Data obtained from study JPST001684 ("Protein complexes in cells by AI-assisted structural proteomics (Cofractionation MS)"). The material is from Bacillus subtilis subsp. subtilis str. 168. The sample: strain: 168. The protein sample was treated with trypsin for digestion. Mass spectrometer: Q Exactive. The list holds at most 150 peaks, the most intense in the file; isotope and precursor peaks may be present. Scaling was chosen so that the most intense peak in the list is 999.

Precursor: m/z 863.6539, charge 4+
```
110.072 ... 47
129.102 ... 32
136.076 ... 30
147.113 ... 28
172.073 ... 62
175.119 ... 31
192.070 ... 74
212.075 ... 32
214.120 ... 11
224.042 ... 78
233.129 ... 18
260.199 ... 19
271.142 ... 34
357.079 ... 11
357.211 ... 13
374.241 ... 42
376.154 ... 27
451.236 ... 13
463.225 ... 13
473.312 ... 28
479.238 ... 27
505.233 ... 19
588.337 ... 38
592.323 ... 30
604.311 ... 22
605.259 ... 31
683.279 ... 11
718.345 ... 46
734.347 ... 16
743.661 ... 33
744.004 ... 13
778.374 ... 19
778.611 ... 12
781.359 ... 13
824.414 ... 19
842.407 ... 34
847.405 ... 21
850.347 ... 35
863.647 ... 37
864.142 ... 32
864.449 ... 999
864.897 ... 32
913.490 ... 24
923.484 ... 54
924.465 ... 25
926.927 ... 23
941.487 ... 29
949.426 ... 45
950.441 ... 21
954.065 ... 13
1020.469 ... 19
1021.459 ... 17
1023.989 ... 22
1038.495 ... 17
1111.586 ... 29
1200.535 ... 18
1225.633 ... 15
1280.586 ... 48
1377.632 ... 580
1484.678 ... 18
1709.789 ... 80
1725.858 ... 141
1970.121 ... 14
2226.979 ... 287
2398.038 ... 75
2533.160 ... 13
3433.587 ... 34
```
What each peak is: imm(H) = 110.072, imm(Y) = 136.076, b2 = 172.073, y1 = 175.119, int(NV) = 214.120, b3 = 271.142, int(PYD) = 376.154, b5 = 479.238, y4 = 505.233, b6 = 592.323, y5 = 604.311, b8-18 = 824.414, a9 = 913.490, b9-18 = 923.484, b9-17 = 924.465, b9 = 941.487, y8 = 949.426, y9 = 1020.469, b11 = 1111.586, b12 = 1225.633, y11 = 1280.586, y12 = 1377.632, y19 = 2226.979, y21 = 2398.038
Best match: GNVAHLYSVIGNPYDHAEHPPYASEEVSNER
Est. probability: 0.99
PTMs: none; Elemental formula: C151H219N43O51; Calculated monoisotopic mass: 3450.5865 Da; Explained intensity: 41%; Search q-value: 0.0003; Source protein: Quercetin 2,3-dioxygenase (qdoI, P42106); Protein positions: 121-151